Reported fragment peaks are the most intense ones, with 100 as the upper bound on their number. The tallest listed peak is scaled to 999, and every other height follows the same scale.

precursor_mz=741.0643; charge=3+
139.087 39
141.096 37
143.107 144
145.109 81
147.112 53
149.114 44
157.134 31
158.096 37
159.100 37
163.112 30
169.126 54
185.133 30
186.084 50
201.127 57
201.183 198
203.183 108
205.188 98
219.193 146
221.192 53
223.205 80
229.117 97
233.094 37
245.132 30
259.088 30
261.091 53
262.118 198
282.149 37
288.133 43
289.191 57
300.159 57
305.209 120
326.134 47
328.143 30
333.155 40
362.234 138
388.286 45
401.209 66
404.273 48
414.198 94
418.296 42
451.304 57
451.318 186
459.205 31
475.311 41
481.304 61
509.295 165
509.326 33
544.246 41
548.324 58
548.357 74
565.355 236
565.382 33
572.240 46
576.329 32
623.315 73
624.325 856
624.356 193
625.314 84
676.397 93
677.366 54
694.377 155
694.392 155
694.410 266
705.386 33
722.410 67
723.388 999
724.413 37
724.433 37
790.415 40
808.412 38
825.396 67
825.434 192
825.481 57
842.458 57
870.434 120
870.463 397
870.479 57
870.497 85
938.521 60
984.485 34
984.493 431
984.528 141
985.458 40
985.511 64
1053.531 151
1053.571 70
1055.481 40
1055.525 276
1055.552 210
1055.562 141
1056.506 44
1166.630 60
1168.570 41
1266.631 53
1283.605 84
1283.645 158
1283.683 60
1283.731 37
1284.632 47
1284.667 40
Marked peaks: 451.32 = y_1 | 565.36 = y_2 | 694.41 = y_3 | 825.43 = y_4 | 938.52 = y_5 | 1053.57 = y_6 | 1166.63 = y_7 | 362.23 = b_1 | 509.30 = b_2 | 624.33 = b_3 | 723.39 = b_4 | 870.46 = b_5 | 984.49 = b_6 | 1055.55 = b_7 | 1283.65 = b_9 | 548.32 = y_2-NH3 | 676.40 = y_3-H2O | 677.37 = y_3-NH3 | 808.41 = y_4-NH3 | 790.42 = y_11-H2O^2+ | 705.39 = b_4-H2O | 1266.63 = b_9-NH3 | 481.30 = a_2 | 186.08 = NA internal | 229.12 = LD internal | 245.13 = LM internal | 262.12 = FN internal | 333.16 = FNA internal | 414.20 = NALD internal | 305.21 = tag ion
Best match: (itraq8)-GFDVFNALDLMENK(itraq8) - 99%
Modified residues: an iTRAQ 8-plex tag on the N-terminus and an iTRAQ 8-plex tag on K14
Chemical formula: C86[13C]14H157N23[15N]2O29S
Calculated mass: 2220.1710 Da
Bond coverage: 13 of 13
Precursor neutral mass: 2220.171 Da

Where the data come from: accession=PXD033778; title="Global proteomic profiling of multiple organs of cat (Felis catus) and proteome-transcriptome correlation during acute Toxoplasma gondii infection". In terms of species, the sample is from Felis catus. Sample conditions: time: 7 days post-infection. Proteolysis: trypsin. Instrument = TripleTOF 5600.